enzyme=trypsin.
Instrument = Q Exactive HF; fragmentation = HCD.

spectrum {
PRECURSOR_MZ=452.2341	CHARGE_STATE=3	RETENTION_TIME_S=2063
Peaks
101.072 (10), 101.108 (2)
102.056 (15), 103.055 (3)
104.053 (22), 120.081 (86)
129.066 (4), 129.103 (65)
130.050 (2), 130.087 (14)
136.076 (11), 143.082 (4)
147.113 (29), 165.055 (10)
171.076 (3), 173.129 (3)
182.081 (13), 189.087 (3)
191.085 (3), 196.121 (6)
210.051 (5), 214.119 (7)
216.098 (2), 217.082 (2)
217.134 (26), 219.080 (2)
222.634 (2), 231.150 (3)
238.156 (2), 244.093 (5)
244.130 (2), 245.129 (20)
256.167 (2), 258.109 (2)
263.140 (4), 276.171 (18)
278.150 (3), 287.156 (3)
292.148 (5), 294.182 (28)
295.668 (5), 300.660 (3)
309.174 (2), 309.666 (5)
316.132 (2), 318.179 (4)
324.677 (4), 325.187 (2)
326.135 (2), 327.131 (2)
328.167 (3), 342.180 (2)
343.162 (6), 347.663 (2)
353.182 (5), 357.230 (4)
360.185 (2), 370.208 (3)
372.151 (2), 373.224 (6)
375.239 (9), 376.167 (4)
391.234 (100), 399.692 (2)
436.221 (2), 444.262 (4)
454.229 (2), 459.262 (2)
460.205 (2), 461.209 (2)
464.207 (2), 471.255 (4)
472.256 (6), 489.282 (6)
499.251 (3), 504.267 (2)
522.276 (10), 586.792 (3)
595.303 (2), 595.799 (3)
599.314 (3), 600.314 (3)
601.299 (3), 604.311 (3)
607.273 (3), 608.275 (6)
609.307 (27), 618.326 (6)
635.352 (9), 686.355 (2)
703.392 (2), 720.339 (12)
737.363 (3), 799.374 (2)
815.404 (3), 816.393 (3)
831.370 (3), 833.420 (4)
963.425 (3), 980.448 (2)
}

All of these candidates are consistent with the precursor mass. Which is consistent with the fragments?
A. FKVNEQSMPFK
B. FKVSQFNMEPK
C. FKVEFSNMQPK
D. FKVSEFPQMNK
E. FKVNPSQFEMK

The answer is A.

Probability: 0.99
Fragment matches: 101.072 imm Q; 101.108 imm K; 102.056 imm E; 104.053 imm M; 120.081 imm F; 129.103 y1-18; 130.087 y1-17; 147.113 y1; 191.085 SM-28 internal; 196.121 y3^2; 214.119 VN internal; 216.098 QS internal; 217.134 PF-28 internal; 219.080 SM internal; 244.093 NE internal; 245.129 PF internal; 258.109 EQ internal; 276.171 b2; 294.182 y2; 300.660 b5-18^2; 309.666 b5^2; 316.132 SMP internal; 343.162 VNE internal; 357.230 b3-18; 360.185 y6-18^2; 372.151 NEQ internal; 373.224 y3-18; 375.239 b3; 376.167 MPF internal; 391.234 y3; 471.255 KVNE internal; 472.256 b4-17; 489.282 b4; 504.267 y4-18; 522.276 y4; 595.303 y10-18^2; 595.799 y10-17^2; 600.314 b5-18; 601.299 b5-17; 604.311 y10^2; 609.307 y5; 618.326 b5; 720.339 y6-17; 737.363 y6; 815.404 b7-18; 816.393 b7-17; 833.420 b7; 963.425 y8-17; 980.448 y8